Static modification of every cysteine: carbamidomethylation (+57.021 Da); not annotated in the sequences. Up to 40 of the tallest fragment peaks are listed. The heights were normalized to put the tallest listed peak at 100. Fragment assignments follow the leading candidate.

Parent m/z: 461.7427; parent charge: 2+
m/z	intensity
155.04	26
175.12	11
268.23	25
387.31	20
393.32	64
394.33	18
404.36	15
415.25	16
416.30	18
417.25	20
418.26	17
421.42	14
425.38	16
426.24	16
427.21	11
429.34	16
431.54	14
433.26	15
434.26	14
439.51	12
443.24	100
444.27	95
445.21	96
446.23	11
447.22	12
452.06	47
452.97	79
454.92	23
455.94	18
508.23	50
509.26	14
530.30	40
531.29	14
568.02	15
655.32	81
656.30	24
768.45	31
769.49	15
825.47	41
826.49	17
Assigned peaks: y1 at 175.12, y3 at 393.32, y4 at 508.23, y5 at 655.32, y6 at 768.45, y7 at 825.47, b2 at 155.04, b3 at 268.23, b4 at 415.25, b5 at 530.30, a4 at 387.31, parent-18(2+) at 452.97, y3 isotope at 394.33, y4 isotope at 509.26, b5 isotope at 531.29, y5 isotope at 656.30, y6 isotope at 769.49, y7 isotope at 826.49
Match: PGLFDAFR 99%
Chemical formula: C44H63N11O11
Theoretical neutral mass: 921.4709 Da
Error: -0.0 ppm
Explained intensity: 49%
Cleavages seen: 6 of 7
Observed mass: 921.471 Da
Order not shown by the fragments: A6-F7

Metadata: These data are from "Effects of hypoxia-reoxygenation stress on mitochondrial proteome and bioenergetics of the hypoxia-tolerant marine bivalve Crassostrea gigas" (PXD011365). Origin (species): Magallana gigas. Experimental condition: material: gill mitochondria; extract: phosphoprotein-enriched mitochondrial proteins. Digestion of the proteins employed trypsin. Fragmented by CID. Low-resolution MS/MS; allow 0.5 m/z on fragment masses.